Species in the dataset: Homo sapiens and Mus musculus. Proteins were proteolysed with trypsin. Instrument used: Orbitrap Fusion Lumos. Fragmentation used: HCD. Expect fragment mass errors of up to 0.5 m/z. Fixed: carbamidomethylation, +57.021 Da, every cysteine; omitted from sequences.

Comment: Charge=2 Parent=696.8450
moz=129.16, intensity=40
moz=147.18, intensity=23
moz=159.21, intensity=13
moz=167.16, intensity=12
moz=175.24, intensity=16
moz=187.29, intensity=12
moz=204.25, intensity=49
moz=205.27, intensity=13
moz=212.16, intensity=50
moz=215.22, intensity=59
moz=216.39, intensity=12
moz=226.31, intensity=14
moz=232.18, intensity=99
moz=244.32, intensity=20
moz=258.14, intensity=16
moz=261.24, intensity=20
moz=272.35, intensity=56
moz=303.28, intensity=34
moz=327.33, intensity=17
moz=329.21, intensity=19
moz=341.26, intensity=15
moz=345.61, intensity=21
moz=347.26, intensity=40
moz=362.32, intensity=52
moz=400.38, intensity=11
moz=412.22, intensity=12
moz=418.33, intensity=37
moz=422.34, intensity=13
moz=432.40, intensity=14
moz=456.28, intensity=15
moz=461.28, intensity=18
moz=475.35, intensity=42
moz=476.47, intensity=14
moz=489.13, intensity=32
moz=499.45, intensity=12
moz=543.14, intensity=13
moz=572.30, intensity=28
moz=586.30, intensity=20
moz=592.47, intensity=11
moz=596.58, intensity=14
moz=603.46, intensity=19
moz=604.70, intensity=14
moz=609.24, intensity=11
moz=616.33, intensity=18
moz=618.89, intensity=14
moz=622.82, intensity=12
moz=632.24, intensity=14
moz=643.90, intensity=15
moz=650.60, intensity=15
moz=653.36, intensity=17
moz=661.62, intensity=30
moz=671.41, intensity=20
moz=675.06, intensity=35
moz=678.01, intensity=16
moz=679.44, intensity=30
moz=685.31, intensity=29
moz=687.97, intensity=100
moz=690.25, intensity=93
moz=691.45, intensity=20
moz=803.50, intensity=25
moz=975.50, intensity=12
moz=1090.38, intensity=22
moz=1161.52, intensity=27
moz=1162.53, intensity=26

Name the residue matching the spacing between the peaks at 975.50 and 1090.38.
The gap amounts to 114.88; the matching residue is aspartate (D) at residue mass 115.03.

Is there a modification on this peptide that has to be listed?
Yes. Present: oxidation on M7.

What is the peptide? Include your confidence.
CAADAGM(+15.99)KRALGR
Certainty: very high
Also possible: nothing close

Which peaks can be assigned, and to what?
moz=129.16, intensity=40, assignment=?
moz=147.18, intensity=23, assignment=?
moz=159.21, intensity=13, assignment=?
moz=167.16, intensity=12, assignment=?
moz=175.24, intensity=16, assignment=y1
moz=187.29, intensity=12, assignment=?
moz=204.25, intensity=49, assignment=a2
moz=205.27, intensity=13, assignment=?
moz=212.16, intensity=50, assignment=?
moz=215.22, intensity=59, assignment=?
moz=216.39, intensity=12, assignment=?
moz=226.31, intensity=14, assignment=?
moz=232.18, intensity=99, assignment=y2 or b2
moz=244.32, intensity=20, assignment=?
moz=258.14, intensity=16, assignment=?
moz=261.24, intensity=20, assignment=?
moz=272.35, intensity=56, assignment=?
moz=303.28, intensity=34, assignment=b3
moz=327.33, intensity=17, assignment=?
moz=329.21, intensity=19, assignment=?
moz=341.26, intensity=15, assignment=?
moz=345.61, intensity=21, assignment=?
moz=347.26, intensity=40, assignment=?
moz=362.32, intensity=52, assignment=?
moz=400.38, intensity=11, assignment=?
moz=412.22, intensity=12, assignment=?
moz=418.33, intensity=37, assignment=b4
moz=422.34, intensity=13, assignment=?
moz=432.40, intensity=14, assignment=?
moz=456.28, intensity=15, assignment=?
moz=461.28, intensity=18, assignment=a5
moz=475.35, intensity=42, assignment=?
moz=476.47, intensity=14, assignment=?
moz=489.13, intensity=32, assignment=b5
moz=499.45, intensity=12, assignment=?
moz=543.14, intensity=13, assignment=?
moz=572.30, intensity=28, assignment=y5
moz=586.30, intensity=20, assignment=?
moz=592.47, intensity=11, assignment=?
moz=596.58, intensity=14, assignment=?
moz=603.46, intensity=19, assignment=?
moz=604.70, intensity=14, assignment=?
moz=609.24, intensity=11, assignment=?
moz=616.33, intensity=18, assignment=?
moz=618.89, intensity=14, assignment=?
moz=622.82, intensity=12, assignment=?
moz=632.24, intensity=14, assignment=?
moz=643.90, intensity=15, assignment=?
moz=650.60, intensity=15, assignment=?
moz=653.36, intensity=17, assignment=?
moz=661.62, intensity=30, assignment=?
moz=671.41, intensity=20, assignment=?
moz=675.06, intensity=35, assignment=?
moz=678.01, intensity=16, assignment=?
moz=679.44, intensity=30, assignment=?
moz=685.31, intensity=29, assignment=?
moz=687.97, intensity=100, assignment=precursor-H2O 2+
moz=690.25, intensity=93, assignment=?
moz=691.45, intensity=20, assignment=?
moz=803.50, intensity=25, assignment=?
moz=975.50, intensity=12, assignment=y9
moz=1090.38, intensity=22, assignment=y10
moz=1161.52, intensity=27, assignment=b11 or y11
moz=1162.53, intensity=26, assignment=?

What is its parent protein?
Lysophosphatidylserine lipase ABHD12 (ABHD12, Q8N2K0, Homo sapiens), residues 52 to 64.

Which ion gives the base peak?
For m/z 687.97, the assignment is precursor-H2O 2+: the whole peptide after loss of water.

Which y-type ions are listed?
y1, y5, y9 and y10.